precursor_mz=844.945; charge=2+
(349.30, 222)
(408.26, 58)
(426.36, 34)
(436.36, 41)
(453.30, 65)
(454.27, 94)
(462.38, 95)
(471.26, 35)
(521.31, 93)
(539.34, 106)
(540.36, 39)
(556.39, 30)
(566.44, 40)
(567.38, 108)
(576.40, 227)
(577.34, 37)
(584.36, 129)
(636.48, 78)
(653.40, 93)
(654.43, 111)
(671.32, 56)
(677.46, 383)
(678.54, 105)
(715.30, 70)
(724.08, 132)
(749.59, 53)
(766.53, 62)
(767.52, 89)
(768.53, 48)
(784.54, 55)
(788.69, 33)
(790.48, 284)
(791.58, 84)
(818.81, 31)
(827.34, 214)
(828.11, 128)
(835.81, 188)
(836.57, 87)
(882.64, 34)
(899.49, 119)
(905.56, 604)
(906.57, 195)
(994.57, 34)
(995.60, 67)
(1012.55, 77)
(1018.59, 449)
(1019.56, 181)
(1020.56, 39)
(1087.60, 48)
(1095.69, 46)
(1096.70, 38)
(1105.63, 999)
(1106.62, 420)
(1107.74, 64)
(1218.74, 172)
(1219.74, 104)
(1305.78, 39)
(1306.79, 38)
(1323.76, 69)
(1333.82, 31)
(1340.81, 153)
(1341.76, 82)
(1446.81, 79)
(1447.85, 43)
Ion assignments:
* 349.30 = y3 +SSR
* 462.38 = y4 +I
* 576.40 = y5 +N
* 677.46 = y6 +T
* 790.48 = y7 +L
* 905.56 = y8 +D
* 1018.59 = y9 +L
* 1105.63 = y10 +S
* 1218.74 = y11 +L
* 1446.81 = y14 +GGN
* 724.08 = y14²⁺
* 788.69 = y15²⁺ +E
* 471.26 = b5
* 584.36 = b6 +L
* 671.32 = b7 +S
* 784.54 = b8 +L
* 899.49 = b9 +D
* 1012.55 = b10 +L
* 1340.81 = b13 +TNI
* 1087.60 = y10-H2O
* 454.27 = b5-NH3
* 566.44 = b6-H2O
* 567.38 = b6-NH3
* 653.40 = b7-H2O
* 654.43 = b7-NH3
* 766.53 = b8-H2O
* 767.52 = b8-NH3
* 882.64 = b9-NH3
* 994.57 = b10-H2O
* 995.60 = b10-NH3
* 1095.69 = b11-H2O
* 1323.76 = b13-NH3
* 556.39 = a6
* 577.34 = y5 iso1
* 678.54 = y6 iso1
* 768.53 = b8-NH3 iso1
* 791.58 = y7 iso1
* 906.57 = y8 iso1
* 1019.56 = y9 iso1
* 1106.62 = y10 iso1
* 1219.74 = y11 iso1
* 1341.76 = b13 iso1
* 1447.85 = y14 iso1
Call: LEGGNLSLDLTNISSR (99%)
Molecular formula: C70H121N21O27; Calculated monoisotopic mass: 1687.8741 Da; Backbone bonds with an ion: 11 of 15; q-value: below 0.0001; Observed mass: 1687.875 Da; Order taken from the database: G3-N5, S14-R16

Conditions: The study's record names Bathymodiolus thermophilus and Bathymodiolus azoricus. Experimental condition: material: gill tissue. Proteolysis was carried out with trypsin. Low-resolution MS/MS; allow 0.5 m/z on fragment masses.